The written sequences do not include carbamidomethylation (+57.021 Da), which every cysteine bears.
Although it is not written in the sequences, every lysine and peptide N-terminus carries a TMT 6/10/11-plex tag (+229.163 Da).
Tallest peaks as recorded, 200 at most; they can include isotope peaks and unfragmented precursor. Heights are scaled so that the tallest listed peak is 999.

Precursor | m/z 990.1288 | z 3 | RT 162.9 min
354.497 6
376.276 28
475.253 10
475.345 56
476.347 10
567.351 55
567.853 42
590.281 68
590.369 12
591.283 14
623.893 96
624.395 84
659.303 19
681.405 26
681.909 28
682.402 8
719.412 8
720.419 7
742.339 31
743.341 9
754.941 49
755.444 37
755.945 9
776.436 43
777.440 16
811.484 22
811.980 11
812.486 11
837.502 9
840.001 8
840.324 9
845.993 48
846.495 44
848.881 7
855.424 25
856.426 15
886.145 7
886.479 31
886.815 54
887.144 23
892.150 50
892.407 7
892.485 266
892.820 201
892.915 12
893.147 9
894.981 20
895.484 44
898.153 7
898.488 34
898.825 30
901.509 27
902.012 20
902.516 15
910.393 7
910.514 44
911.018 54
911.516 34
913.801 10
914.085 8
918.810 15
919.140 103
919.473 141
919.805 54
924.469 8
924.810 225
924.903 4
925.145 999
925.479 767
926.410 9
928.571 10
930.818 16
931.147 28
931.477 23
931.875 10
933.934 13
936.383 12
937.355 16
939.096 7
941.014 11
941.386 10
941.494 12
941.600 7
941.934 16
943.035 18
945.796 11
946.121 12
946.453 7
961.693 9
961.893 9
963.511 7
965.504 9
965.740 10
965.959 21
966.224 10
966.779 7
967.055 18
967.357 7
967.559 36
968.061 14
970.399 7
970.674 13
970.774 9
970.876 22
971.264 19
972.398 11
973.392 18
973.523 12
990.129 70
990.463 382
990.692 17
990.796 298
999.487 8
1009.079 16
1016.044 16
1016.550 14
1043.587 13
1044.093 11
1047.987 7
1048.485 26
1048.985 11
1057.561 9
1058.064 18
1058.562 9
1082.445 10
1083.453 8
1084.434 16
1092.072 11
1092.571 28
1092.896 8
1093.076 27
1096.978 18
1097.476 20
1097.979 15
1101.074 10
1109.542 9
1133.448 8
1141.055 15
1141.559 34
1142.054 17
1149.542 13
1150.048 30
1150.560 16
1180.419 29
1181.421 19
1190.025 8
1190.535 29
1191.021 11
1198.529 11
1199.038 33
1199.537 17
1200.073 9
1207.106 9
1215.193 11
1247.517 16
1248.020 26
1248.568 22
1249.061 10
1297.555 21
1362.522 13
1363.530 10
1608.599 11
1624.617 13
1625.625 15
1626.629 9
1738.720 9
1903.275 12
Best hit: MNDS(ph)T(ph)IES(ph)IFDIKGEDVK
Chance of being right: 99%
Precursor mass error: +1.6 ppm | Matched intensity: 24% | Bond coverage: 14 of 17 | From protein: Tetratricopeptide repeat protein, putative (PF3D7_1241900, Q8I510) | Protein positions: 203-220 | Observed mass: 2967.365 Da | Residues the ladder does not order: M1-N2, S4-T5, I6-E7
Labelled peaks: y1+ at 376.276; y2+ at 475.345; y3+ at 590.369; y4+ at 719.412; y5+ at 776.436; y6++ at 567.351; y7++ at 623.893; y8++ at 681.405; y9++ at 754.941; y10++ at 811.484; y11++ at 894.981; y13++ at 1016.044; b2+ at 475.253; b3+ at 590.281; b7+ at 1180.419; b13++ at 1096.978; b16++ at 1247.517; y11-H3PO4++ at 845.993; y12-H3PO4++ at 910.514; y13-H3PO4++ at 967.055; y14-H3PO4++ at 1057.561; y15-H3PO4++ at 1141.055; b4-H3PO4+ at 659.303; b5-H3PO4+ at 840.324; b7-H3PO4+ at 1082.445; b9-H3PO4+ at 1362.522; b11-H3PO4+ at 1624.617; b13-H3PO4++ at 1047.987; b16-H3PO4++ at 1198.529; p+++ at 990.129; y2+ M+1 at 476.347; y6++ M+1 at 567.853; b3+ M+1 at 591.283; y7++ M+1 at 624.395; y8++ M+1 at 681.909; y4+ M+1 at 720.419; y9++ M+1 at 755.444; y9++ M+2 at 755.945; y5+ M+1 at 777.440; y10++ M+1 at 811.980; y10++ M+2 at 812.486; y11-H3PO4++ M+1 at 846.495; y12-H3PO4++ M+1 at 911.018; y12-H3PO4++ M+2 at 911.516; y13-H3PO4++ M+1 at 967.559; y13-H3PO4++ M+2 at 968.061; y13++ M+1 at 1016.550; y14-H3PO4++ M+1 at 1058.064; y14-H3PO4++ M+2 at 1058.562; b7-H3PO4+ M+1 at 1083.453; b13++ M+1 at 1097.476; b13++ M+2 at 1097.979; y15-H3PO4++ M+1 at 1141.559; y15-H3PO4++ M+2 at 1142.054; b7+ M+1 at 1181.421; b16++ M+1 at 1248.020; b9-H3PO4+ M+1 at 1363.530; b11-H3PO4+ M+1 at 1625.625; b11-H3PO4+ M+2 at 1626.629

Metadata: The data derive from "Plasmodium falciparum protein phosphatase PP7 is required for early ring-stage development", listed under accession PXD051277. The biological material was derived from Plasmodium falciparum 3D7. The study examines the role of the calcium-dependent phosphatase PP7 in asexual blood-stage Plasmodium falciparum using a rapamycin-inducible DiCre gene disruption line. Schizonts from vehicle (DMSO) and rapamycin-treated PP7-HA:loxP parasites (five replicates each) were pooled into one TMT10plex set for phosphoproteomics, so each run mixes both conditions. Enzyme: trypsin. For these measurements the instrument was Orbitrap Eclipse and fragmentation was done by CID.